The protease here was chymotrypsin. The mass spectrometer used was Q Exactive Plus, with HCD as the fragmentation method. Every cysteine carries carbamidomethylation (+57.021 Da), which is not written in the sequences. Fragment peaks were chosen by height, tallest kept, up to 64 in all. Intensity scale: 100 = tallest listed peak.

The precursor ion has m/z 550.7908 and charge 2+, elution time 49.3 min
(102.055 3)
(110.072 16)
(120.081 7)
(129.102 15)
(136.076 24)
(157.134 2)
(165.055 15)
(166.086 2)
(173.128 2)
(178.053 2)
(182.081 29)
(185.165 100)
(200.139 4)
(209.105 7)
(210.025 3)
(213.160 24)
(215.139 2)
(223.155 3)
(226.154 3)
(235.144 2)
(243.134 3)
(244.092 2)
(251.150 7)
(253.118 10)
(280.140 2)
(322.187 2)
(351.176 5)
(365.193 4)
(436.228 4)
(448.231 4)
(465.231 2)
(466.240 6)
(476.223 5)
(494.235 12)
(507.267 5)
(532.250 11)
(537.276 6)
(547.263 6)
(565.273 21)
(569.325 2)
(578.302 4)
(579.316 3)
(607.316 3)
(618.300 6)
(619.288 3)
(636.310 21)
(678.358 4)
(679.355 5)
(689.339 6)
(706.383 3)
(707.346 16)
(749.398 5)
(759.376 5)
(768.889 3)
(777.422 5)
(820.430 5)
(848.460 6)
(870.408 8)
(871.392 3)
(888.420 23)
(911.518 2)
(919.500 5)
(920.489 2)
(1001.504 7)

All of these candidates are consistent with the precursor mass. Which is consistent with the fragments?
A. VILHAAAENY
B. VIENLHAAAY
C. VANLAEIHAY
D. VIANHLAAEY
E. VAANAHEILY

B.

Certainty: confident, 99%
Peak annotations:
- imm(E), 102.06
- imm(H), 110.07
- imm(Y), 136.08
- y1, 182.08
- a2, 185.17
- HA internal, 209.11
- b2, 213.16
- IE-28 internal, 215.14
- LH-28 internal, 223.16
- IE internal, 243.13
- EN internal, 244.09
- LH internal, 251.15
- y2, 253.12
- HAA internal, 280.14
- LHA internal, 322.19
- HAAA internal, 351.18
- NLH internal, 365.19
- NLHA internal, 436.23
- ENLH internal, 494.24
- y5, 532.25
- b5, 569.33
- b6, 706.38
- y7, 759.38
- b7, 777.42
- b8, 848.46
- y8-18, 870.41
- y8-17, 871.39
- y8, 888.42
- b9, 919.50
- y9, 1001.50